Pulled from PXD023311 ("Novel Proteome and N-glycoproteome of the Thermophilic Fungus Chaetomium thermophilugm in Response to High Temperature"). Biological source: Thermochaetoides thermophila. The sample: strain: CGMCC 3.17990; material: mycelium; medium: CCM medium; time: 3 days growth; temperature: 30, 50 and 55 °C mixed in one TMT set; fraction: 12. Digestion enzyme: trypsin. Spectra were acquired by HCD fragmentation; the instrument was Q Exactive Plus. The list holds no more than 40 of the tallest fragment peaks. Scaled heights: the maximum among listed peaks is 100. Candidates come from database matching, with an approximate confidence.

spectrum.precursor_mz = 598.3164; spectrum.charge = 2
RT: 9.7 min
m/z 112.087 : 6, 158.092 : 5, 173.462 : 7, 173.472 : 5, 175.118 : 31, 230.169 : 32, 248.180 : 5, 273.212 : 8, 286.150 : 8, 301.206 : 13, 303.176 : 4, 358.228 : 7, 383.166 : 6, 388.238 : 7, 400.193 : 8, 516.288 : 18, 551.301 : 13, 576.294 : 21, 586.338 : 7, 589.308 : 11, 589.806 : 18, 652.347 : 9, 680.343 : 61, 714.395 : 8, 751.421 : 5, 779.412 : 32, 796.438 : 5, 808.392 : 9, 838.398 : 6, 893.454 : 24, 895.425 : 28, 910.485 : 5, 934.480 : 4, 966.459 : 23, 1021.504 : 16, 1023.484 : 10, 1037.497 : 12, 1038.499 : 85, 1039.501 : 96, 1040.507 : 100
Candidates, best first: {"[TMT6plex]-ASYEVNQR": 0.99}
Modifications: a TMT 6/10/11-plex tag on the N-terminus | Elemental formula: C48[13C]4H83N14[15N]O17 | Error: -1.1 ppm | Explained intensity: 47% | From protein: Protein CASP (CTHT_0067910, G0SGX5) | Location: 223-230 | Observed mass: 1194.618 Da | Order not fixed by the main ion series: none
Peak annotations: 175.118 y1, 303.176 y2, 516.288 y4, 808.392 y6, 895.425 y7, 301.206 b1, 388.238 b2, 551.301 b3, 680.343 b4, 779.412 b5, 893.454 b6, 1021.504 b7, 158.092 y1-NH3, 286.150 y2-NH3, 400.193 y3-NH3, 273.212 a1, 652.347 a4, 751.421 a5, 589.308 prec-H2O++, 589.806 prec-NH3++, 112.087 R-NH3 immonium, 230.169 whole tag